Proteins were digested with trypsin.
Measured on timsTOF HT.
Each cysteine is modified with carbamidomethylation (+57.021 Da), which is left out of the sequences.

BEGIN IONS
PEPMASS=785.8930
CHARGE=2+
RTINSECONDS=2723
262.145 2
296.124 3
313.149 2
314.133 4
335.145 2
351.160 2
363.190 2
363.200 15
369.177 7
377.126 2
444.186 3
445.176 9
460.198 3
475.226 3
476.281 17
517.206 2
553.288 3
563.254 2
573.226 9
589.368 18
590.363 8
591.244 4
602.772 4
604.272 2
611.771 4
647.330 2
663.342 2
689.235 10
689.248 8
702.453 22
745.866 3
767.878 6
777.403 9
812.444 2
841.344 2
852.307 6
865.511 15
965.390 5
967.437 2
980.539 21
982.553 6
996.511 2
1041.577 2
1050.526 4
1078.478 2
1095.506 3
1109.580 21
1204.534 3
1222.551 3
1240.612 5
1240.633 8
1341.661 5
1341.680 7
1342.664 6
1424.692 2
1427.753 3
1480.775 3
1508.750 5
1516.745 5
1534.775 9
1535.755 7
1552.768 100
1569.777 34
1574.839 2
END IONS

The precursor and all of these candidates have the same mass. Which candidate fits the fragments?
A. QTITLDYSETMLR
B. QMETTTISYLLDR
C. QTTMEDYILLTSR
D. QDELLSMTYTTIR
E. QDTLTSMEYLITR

Candidate C. The b and y ions that match come to 1 for A, 2 for B, 11 for C, 0 for D and 0 for E.

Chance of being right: 99%
Matched peaks:
* 702.453 = y6
* 1109.580 = y9
* 980.539 = y8
* 589.368 = y5
* 476.281 = y4
* 865.511 = y7
* 363.200 = y3
* 445.176 = b4-17
* 573.226 = b5-18
* 1240.633 = y10
* 689.248 = b6-17
* 1341.680 = y11
* 852.307 = b7-17
* 965.390 = b8-17
* 591.244 = b5
* 314.133 = b3-17
* 1095.506 = b9
* 444.186 = b4-18
* 313.149 = b3-18
* 1078.478 = b9-17
* 1424.692 = y12-18
* 563.254 = a5